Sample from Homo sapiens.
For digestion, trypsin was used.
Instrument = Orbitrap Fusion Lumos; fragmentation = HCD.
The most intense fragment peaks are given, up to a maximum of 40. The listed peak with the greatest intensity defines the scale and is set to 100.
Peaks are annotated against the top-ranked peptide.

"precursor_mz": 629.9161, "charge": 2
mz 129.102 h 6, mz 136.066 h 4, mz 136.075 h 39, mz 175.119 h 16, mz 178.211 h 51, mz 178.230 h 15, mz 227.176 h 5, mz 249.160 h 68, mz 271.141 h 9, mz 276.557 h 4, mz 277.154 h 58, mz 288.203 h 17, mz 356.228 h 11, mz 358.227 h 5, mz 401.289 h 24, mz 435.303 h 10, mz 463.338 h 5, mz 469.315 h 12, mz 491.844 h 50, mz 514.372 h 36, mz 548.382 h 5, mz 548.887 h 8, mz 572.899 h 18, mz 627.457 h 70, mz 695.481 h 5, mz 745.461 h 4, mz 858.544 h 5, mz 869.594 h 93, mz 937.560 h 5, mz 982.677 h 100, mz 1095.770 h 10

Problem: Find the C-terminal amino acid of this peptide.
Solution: Arginine, symbol R.

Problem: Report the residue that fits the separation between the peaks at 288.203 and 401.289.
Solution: The gap amounts to 113.086; the matching residue is leucine or isoleucine (L/I) at residue mass 113.084.

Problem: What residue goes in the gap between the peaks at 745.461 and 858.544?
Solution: It works out to 113.083, which fits leucine or isoleucine (L/I) (residue mass 113.084).

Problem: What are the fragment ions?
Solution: {"175.12": "y1 +R", "288.20": "y2 +L", "401.29": "y3 +L", "514.37": "y4 +L", "627.46": "y5 +L", "869.59": "y6 +K[+114.0429]", "435.30": "y6²⁺", "982.68": "y7 +I", "491.84": "y7²⁺", "1095.77": "y8 +L", "548.38": "y8²⁺", "277.15": "b2 +YL", "745.46": "b5 +IK[+114.0429]L", "858.54": "b6 +L", "249.16": "a2", "227.18": "LI internal", "356.23": "IK[+114.0429] internal", "469.32": "LIK[+114.0429] internal", "136.08": "Imm-Y"}

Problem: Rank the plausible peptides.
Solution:
  YLIK[+114.0429]LLLLR [99%]

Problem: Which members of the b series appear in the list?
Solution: b2, b5 and b6.

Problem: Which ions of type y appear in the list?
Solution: y1, y2, y3, y4, y5, y6, y7 and y8.

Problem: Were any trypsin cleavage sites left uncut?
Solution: The peptide contains none.